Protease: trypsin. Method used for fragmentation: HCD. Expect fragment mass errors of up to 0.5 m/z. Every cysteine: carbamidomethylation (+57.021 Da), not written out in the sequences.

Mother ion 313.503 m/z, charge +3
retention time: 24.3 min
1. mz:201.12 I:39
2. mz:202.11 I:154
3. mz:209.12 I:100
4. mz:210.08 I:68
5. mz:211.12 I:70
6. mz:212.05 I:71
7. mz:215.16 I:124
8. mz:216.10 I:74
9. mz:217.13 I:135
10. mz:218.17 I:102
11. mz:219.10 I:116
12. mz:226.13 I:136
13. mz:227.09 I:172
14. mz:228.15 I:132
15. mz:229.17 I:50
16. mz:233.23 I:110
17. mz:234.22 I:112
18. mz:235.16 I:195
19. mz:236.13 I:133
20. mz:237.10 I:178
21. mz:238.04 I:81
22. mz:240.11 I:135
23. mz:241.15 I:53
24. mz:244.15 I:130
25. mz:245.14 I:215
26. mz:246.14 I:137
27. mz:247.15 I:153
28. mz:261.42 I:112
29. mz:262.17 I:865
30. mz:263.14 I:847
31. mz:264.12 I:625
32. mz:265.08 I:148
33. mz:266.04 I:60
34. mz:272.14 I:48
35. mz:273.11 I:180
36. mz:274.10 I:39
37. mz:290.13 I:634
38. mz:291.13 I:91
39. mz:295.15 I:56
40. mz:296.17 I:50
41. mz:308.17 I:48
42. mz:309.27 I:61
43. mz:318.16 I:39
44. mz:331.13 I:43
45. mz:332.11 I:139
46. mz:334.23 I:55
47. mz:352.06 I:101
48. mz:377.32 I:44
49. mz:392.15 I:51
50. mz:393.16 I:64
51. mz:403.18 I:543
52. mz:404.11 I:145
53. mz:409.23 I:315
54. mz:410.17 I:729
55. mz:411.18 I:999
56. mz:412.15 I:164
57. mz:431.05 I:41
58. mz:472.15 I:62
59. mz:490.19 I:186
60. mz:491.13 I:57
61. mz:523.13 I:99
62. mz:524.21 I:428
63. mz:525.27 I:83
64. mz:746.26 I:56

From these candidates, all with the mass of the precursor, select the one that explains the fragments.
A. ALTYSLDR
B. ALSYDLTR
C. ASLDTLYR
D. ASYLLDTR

A, namely ALTYSLDR. b and y ions matched to peaks: 6 for A, 3 for B, 3 for C and 1 for D.

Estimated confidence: probable
Peak assignments:
290.13,y2
403.18,y3
202.11,y3++
490.19,y4
272.14,y2-H2O
273.11,y2-NH3
404.11,y3 isotope
491.13,y4 isotope